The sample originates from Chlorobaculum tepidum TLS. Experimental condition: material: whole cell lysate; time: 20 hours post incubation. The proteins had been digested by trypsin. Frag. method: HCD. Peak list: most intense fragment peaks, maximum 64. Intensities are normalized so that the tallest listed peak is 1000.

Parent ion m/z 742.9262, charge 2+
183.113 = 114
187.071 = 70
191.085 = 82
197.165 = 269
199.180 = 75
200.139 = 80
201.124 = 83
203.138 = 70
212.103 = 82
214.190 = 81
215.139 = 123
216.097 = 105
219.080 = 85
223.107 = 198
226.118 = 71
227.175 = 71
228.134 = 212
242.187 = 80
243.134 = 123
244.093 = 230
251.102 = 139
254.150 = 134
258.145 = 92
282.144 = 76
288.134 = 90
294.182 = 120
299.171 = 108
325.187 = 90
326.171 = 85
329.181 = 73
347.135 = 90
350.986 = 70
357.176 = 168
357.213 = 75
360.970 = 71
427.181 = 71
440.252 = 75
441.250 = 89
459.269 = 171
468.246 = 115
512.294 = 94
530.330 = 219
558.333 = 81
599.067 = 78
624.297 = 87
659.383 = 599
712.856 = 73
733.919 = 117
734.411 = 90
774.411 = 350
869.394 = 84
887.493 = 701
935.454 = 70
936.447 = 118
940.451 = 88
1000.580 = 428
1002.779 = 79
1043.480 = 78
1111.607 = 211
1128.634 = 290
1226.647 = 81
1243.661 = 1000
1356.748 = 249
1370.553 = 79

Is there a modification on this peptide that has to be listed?
Modifications to report: none.

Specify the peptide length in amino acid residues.
13 amino acid residues.

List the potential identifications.
- KIDQLLDTVGLNR (prob. 99%)

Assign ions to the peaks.
  459.269 y4
  558.333 y5
  659.383 y6
  774.411 y7
  887.493 y8
  1000.580 y9
  1128.634 y10
  1243.661 y11
  1356.748 y12
  242.187 b2
  357.213 b3
  1111.607 y10-NH3
  1226.647 y11-NH3
  468.246 b4-NH3
  214.190 a2
  733.919 prec-H2O^2+
  734.411 prec-NH3^2+
  183.113 internal TV-H2O
  199.180 internal LL-CO
  200.139 internal LN-CO
  201.124 internal TV
  216.097 internal DQ-CO
  227.175 internal LL
  228.134 internal LN
  244.093 internal DQ
  258.145 internal TVG
  357.176 internal IDQ

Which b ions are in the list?
b2 and b3.

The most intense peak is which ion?
m/z 1243.661 is y11: the last 11 residues (DQLLDTVGLNR), charge 1+.

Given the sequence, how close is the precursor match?
Calculated m/z 742.9252 implies an error of +1.3 ppm.